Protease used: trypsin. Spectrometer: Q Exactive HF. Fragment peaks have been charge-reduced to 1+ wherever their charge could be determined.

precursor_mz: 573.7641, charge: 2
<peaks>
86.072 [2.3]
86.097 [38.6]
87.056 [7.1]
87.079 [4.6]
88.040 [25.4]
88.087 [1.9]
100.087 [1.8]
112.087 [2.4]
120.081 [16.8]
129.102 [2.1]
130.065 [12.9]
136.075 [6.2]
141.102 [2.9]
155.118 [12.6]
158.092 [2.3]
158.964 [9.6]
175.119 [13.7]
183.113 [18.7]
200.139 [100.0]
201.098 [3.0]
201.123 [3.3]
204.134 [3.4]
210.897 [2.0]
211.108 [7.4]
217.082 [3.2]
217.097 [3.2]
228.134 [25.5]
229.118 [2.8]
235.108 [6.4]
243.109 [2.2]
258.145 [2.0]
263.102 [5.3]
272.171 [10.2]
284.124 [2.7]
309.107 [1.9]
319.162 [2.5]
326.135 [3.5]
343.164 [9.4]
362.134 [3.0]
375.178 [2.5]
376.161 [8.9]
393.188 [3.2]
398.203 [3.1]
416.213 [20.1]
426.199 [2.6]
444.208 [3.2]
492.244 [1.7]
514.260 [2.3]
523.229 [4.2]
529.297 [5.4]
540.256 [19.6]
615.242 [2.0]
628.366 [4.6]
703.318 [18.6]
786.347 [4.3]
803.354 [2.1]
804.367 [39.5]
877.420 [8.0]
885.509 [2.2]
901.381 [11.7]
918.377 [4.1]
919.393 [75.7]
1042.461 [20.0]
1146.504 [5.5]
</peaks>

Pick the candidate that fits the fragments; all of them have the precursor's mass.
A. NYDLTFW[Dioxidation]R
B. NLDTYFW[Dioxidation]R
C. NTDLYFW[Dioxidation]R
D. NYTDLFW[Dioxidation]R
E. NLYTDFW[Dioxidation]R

It's B: NLDTYFW[Dioxidation]R.

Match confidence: 90%
Fragment assignments:
- Imm-L/I, 86.097
- a1, 87.056
- Imm-D, 88.040
- Imm-R-NH3, 112.087
- Imm-F, 120.081
- Imm-Y, 136.075
- y1-NH3, 158.092
- y1, 175.119
- a2, 200.139
- int. LD-CO, 201.123
- b2-NH3, 211.108
- int. DT, 217.082
- b2, 228.134
- int. LD, 229.118
- b3-NH3, 326.135
- b3, 343.164
- y2-H2O, 375.178
- y2-NH3, 376.161
- y2, 393.188
- a4, 416.213
- b4-H2O, 426.199
- b4, 444.208
- y3-NH3, 523.229
- y3, 540.256
- y4, 703.318
- y5, 804.367
- y6-H2O, 901.381
- y6, 919.393